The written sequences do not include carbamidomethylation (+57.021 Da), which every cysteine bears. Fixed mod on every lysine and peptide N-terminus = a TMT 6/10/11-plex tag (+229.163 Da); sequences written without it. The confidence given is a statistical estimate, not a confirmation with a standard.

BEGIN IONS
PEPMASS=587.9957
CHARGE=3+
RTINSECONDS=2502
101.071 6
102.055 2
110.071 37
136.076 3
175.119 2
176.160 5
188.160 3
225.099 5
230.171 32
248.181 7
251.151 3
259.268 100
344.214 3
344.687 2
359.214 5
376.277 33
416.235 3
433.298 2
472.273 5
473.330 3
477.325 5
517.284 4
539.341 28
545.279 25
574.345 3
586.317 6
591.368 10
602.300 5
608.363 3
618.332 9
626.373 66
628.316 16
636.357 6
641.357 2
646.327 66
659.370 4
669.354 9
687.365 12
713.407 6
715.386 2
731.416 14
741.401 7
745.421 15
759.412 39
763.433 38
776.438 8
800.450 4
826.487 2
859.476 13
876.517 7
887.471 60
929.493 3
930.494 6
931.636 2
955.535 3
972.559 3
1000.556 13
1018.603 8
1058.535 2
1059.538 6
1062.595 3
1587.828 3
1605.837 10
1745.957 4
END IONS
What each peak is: 376.277 y1, 477.325 y2, 591.368 y3, 344.214 b1, 472.273 b2, 586.317 b3, 687.365 b4, 800.450 b5, 929.493 b6, 1058.535 b7, 574.345 y3-NH3, 669.354 b4-H2O, 659.370 a4, 101.071 imm(Q), 102.055 imm(E), 230.171 tag ion
Proposed peptide: NQNTIEEINTK (probable)
Modifications: only the fixed ones
Theoretical neutral mass: 1760.9674 Da
Mass error: -1.2 ppm
Backbone bonds with an ion: 10 of 10
Neutral mass: 1760.965 Da
Order not fixed by the main ion series: none

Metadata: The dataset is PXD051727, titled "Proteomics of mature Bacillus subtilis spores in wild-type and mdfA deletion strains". Species sampled: Bacillus subtilis PY79. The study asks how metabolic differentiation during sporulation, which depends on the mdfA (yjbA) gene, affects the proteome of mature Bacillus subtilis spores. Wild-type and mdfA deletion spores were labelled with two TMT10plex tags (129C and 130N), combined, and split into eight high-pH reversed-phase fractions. Sample conditions: strain: PY79; material: mature spores; extract: high pH reversed-phase peptide fraction; fraction: 3. Digestion was done with trypsin. Spectra were acquired on Orbitrap Fusion.